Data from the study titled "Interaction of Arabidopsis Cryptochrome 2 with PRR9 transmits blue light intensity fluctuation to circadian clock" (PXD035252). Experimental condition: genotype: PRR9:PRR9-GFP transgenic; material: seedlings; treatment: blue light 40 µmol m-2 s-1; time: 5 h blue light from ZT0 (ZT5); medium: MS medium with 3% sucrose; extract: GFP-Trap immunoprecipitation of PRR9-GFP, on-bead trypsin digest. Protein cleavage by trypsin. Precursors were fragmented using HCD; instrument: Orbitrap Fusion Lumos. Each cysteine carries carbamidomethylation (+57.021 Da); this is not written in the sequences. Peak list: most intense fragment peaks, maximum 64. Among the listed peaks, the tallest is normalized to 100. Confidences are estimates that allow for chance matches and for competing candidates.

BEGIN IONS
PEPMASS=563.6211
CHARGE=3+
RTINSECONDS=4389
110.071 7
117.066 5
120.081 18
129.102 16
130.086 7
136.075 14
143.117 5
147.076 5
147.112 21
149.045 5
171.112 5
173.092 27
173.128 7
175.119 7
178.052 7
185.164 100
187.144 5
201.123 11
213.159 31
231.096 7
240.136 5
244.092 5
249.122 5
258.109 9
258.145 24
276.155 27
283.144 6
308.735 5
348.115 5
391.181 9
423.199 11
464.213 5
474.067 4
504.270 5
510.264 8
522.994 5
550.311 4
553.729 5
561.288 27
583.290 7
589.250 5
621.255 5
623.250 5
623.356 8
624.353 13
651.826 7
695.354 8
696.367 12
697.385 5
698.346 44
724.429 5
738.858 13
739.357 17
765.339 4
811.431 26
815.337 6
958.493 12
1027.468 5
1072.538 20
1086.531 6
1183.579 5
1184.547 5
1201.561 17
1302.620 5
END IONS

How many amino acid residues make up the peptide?
15 residues long.

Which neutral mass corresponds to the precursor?
By the relation M = (m/z − 1.00728) × 3, M is 1687.841 Da.

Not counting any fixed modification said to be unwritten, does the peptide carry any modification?
The answer is no.

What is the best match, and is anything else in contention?
VLSSTENFIHGLDEK
Estimated probability: 99%

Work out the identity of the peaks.
110.071 -> Imm-H | 120.081 -> Imm-F | 129.102 -> y1-H2O | 130.086 -> y1-NH3 | 143.117 -> int. GL-CO | 147.112 -> y1 | 171.112 -> int. GL | 173.128 -> int. LS-CO | 185.164 -> a2 | 201.123 -> int. LS | 213.159 -> b2 | 231.096 -> int. TE | 244.092 -> int. EN | 258.145 -> y2-H2O | 276.155 -> y2 | 391.181 -> y3 | 423.199 -> int. HGLD | 504.270 -> y4 | 561.288 -> y5 | 651.826 -> y11++ | 698.346 -> y6 | 738.858 -> y13++ | 739.357 -> y13++ isotope | 811.431 -> y7 | 958.493 -> y8 | 1072.538 -> y9 | 1183.579 -> y10-H2O | 1184.547 -> y10-NH3 | 1302.620 -> y11

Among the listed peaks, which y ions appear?
y1, y2, y3, y4, y5, y6, y7, y8, y9, y11 and y13.